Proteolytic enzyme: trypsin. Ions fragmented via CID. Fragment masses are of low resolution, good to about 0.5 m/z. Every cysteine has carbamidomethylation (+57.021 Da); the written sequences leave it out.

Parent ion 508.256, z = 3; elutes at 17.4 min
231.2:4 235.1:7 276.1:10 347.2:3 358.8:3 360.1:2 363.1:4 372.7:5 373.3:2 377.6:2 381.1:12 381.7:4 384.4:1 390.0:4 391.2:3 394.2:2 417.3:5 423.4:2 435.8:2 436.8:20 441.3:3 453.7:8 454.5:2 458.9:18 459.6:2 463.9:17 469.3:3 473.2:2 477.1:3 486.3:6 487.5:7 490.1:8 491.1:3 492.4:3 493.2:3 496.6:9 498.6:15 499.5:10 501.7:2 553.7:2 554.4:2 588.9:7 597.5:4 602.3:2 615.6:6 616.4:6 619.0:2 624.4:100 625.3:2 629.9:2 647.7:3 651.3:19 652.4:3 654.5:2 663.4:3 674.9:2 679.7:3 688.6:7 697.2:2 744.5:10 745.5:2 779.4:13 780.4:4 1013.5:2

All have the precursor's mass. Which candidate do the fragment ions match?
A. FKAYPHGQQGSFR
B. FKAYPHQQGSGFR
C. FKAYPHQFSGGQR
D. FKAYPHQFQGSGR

Choose C, FKAYPHQFSGGQR. Ion matches (b and y): 12 for A, 14 for B, 17 for C and 14 for D.

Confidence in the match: 0.99
Peaks accounted for:
mz,ion
624.4,y11++
436.8,b7++
651.3,y6
458.9,y8++
779.4,y7
381.1,y7-H2O++
744.5,b6
276.1,b2
588.9,y10++
688.6,y12++
486.3,y5-H2O
417.3,y4
372.7,b6++
780.4,y7 isotope
492.4,b4-H2O
652.4,y6 isotope
347.2,b3
1013.5,y9
674.9,b12++
745.5,b6 isotope